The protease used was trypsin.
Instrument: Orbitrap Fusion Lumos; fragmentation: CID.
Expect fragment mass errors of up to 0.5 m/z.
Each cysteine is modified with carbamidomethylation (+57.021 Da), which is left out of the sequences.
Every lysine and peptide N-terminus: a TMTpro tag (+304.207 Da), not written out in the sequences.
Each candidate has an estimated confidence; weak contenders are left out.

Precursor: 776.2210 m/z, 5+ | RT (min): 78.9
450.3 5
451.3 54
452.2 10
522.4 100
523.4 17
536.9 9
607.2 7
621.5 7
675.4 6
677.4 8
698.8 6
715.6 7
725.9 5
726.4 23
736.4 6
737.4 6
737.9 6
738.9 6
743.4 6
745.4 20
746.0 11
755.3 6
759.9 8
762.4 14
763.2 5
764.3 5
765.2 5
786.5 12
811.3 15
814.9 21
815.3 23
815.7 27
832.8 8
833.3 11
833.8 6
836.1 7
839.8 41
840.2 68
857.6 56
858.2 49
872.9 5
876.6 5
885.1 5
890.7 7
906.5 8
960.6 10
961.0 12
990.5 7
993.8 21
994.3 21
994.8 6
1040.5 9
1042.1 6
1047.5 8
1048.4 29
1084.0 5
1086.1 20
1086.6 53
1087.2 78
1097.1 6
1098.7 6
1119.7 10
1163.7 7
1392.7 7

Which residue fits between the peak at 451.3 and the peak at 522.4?
The gap is 71.1, which matches alanine (A), residue mass 71.0.

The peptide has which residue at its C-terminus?
Lysine, written K.

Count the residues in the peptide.
Residues: 25.

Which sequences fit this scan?
QLVNMCINPDPEKRPDVTYVYDVAK, near certain

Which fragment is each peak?
451.3  y1
522.4  y2
621.5  y3
736.4  y4
450.3  y5²⁺
738.9  y10²⁺
1040.5  y21³⁺
890.7  b5
1163.7  b7
745.4  b10²⁺
858.2  b12²⁺
839.8  b16³⁺
960.6  b19³⁺
993.8  b20³⁺
1086.6  b22³⁺
452.2  y1 M+1
523.4  y2 M+1